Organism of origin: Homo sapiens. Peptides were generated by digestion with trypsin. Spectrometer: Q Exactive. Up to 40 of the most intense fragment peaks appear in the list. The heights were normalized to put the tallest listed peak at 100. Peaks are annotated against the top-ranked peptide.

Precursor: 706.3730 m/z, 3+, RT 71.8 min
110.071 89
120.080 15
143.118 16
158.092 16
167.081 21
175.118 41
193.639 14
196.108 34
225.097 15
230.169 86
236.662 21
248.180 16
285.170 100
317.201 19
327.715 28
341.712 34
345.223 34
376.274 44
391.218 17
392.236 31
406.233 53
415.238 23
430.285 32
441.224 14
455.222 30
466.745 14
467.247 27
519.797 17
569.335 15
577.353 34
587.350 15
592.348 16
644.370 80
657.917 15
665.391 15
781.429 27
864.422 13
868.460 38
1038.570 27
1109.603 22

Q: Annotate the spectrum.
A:
m/z 175.118: y_1 +R
m/z 345.223: y_3 +GL
m/z 587.350: y_5 +LE
m/z 644.370: y_6 +G
m/z 781.429: y_7 +H
m/z 391.218: y_7 2+
m/z 868.460: y_8 +S
m/z 1038.570: y_10 +GL
m/z 1109.603: y_11 +A
m/z 193.639: b_1 2+ +(tmt)-R
m/z 455.222: b_5 2+
m/z 158.092: y_1-NH3
m/z 569.335: b_3-H3PO4
m/z 285.170: b_3-H3PO4 2+
m/z 341.712: b_4-H3PO4 2+
m/z 406.233: b_5-H3PO4 2+
m/z 225.097: internal SH
m/z 110.071: immonium H
m/z 230.169: tag ion

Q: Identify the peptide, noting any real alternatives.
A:
* (tmt)-RNS(ph)IEVAGLSHGLEGLR, probability 99%

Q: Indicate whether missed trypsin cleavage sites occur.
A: Missed cleavage count: 1; located after R1.

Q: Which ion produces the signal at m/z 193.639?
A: m/z 193.639: b_1 2+, the first residue (R), charge 2+.

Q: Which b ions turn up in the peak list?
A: b1 and b5.